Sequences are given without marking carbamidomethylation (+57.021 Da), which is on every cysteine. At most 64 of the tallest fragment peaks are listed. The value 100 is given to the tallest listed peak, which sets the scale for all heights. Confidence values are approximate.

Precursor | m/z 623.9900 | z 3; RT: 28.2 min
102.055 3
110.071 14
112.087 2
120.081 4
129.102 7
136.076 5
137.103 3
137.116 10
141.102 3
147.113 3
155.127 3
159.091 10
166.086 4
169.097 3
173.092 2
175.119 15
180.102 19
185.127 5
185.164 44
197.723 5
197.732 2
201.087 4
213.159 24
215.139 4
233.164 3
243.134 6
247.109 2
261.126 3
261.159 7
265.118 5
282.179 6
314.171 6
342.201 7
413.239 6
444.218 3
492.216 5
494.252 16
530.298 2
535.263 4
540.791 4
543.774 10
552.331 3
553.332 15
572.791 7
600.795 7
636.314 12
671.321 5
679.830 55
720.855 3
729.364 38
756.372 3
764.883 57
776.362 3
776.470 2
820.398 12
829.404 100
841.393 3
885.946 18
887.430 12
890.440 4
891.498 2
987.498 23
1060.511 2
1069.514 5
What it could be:
#1 VLEAVSANPGRFHTSER (99%)
Monoisotopic mass: 1868.9493 Da; Intensity explained: 69%; Protein: tRNA (guanine(26)-N(2))-dimethyltransferase (TRMT1, Q9NXH9); Position in protein: 411-427; Organism: Homo sapiens; Precursor neutral mass: 1868.948 Da; Residues the ladder does not order: P9-R11, F12-E16
Assigned peaks: E immonium at 102.055, H immonium at 110.071, R-NH3 immonium at 112.087, F immonium at 120.081, internal-EA-CO at 173.092, y1 at 175.119, a2 at 185.164, internal-EA at 201.087, b2 at 213.159, internal-LE-CO at 215.139, internal-LE at 243.134, internal-LEA at 314.171, b3 at 342.201, b4 at 413.239, y9-NH3++ at 535.263, y9++ at 543.774, y10++ at 600.795, y11++ at 636.314, y12-NH3++ at 671.321, y12++ at 679.830, y13-NH3++ at 720.855, y13++ at 729.364, y14-NH3++ at 756.372, y14++ at 764.883, y6 at 776.362, y15-H2O++ at 820.398, y15++ at 829.404, y16++ at 885.946, y9-NH3 at 1069.514

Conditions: The sample derives from Homo sapiens. Conditions of this sample: strain: HEK293; material: cells; extract: total proteome; method: SILAC labelling; fraction: 01. The protease used was trypsin. Fragment ions were generated by HCD.